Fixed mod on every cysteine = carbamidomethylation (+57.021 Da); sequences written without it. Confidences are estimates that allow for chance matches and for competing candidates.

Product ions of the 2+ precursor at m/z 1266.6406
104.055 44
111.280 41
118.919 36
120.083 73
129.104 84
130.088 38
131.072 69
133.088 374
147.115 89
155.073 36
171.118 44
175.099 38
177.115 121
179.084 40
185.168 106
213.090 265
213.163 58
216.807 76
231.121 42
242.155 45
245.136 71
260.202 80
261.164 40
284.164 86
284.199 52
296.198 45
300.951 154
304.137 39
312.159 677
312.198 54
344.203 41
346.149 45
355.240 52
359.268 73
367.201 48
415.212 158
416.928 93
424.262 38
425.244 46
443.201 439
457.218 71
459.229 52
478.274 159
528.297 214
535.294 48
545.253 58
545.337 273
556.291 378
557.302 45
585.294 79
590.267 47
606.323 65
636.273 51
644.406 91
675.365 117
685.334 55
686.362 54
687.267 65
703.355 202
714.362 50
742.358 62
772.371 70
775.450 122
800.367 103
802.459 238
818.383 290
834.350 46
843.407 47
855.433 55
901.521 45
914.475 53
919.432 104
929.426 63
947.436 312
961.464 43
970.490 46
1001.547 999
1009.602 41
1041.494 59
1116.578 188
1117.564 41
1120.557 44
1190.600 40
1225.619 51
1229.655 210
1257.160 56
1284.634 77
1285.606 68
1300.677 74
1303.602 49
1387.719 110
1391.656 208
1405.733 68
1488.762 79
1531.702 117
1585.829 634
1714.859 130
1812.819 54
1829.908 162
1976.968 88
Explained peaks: 147.115: y1 +K, 260.202: y2 +L, 359.268: y3 +V, 545.337: y5 +GE, 644.406: y6 +V, 775.450: y7 +M, 1001.547: y9 +PE, 1116.578: y10 +D, 1229.655: y11 +L, 1300.677: y12 +A, 1387.719: y13 +S, 1488.762: y14 +T, 1585.829: y15 +P, 1714.859: y16 +E, 1829.908: y17 +D, 1976.968: y18 +F, 213.090: b2 +PD, 312.159: b3 +V, 443.201: b4 +M, 556.291: b5 +L, 703.355: b6 +F, 818.383: b7 +D, 947.436: b8 +E, 1303.602: b12, 1531.702: b14 +LD, 129.104: y1-H2O, 130.088: y1-NH3, 606.323: y11-H2O 2+, 685.334: b6-H2O, 800.367: b7-H2O, 929.426: b8-H2O, 1285.606: b12-H2O, 284.164: a3, 675.365: a6, 919.432: a8, 185.168: int. VL-CO, 213.163: int. VL, 245.136: int. ML, 261.164: int. LF, 344.203: int. VML, 346.149: int. DVM, 457.218: int. PEMV, 459.229: int. DVML, 585.294: int. PTSALD, 104.055: immonium M, 120.083: immonium F
Peptide call: PDVMLFDEPTSALDPEMVGEVLK
Conf.: 0.99
Theoretical neutral mass: 2531.2175 Da
Precursor mass error: +19.4 ppm
Backbone bonds with an ion: 19 of 22
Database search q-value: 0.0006
Measured neutral mass: 2531.267 Da
Specificity: one end was not made by the enzyme
Order not shown by the fragments: P1-D2, P15-E16, G19-E20

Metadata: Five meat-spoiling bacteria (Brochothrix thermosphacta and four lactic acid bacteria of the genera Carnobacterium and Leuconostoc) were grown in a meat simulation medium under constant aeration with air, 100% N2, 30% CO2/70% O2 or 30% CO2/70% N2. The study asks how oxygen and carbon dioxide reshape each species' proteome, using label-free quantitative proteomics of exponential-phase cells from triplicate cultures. The digesting enzyme was trypsin. Mass spectrometer Q Exactive HF-X, fragmentation HCD.